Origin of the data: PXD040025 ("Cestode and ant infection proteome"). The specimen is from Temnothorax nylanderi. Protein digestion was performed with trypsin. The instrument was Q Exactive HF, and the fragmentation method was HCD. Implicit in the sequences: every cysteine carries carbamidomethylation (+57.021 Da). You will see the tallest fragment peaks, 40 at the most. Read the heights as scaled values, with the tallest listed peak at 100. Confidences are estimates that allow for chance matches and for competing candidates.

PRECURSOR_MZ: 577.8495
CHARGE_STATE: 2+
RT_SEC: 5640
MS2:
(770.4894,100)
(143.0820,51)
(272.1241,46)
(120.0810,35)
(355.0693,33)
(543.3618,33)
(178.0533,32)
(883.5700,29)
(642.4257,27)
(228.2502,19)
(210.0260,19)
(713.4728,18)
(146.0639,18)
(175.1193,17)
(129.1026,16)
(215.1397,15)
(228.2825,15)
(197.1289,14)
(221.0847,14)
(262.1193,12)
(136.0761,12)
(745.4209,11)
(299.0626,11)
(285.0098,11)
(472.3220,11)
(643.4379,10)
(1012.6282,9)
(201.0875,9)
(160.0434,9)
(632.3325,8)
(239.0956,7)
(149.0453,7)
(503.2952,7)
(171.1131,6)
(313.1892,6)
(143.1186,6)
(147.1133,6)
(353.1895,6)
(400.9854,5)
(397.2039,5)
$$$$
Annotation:
  143.0820 b2
  143.1186 LG-CO internal
  171.1131 LG internal
  175.1193 y1
  201.0875 AE internal
  272.1241 b3
  313.1892 AVAA internal
  472.3220 y4
  543.3618 y5
  642.4257 y6
  713.4728 y7
  770.4894 y8
  883.5700 y9
  1012.6282 y10
ID: AAELGAVAALIR 99%
Modifications: none
Chemical formula: C51H91N15O15
Calculated mass: 1153.6819 Da
Precursor mass error: +2.2 ppm
Backbone bonds with an ion: 8 of 11
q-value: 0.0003
Observed mass: 1153.684 Da
Residues the ladder does not order: A9-I11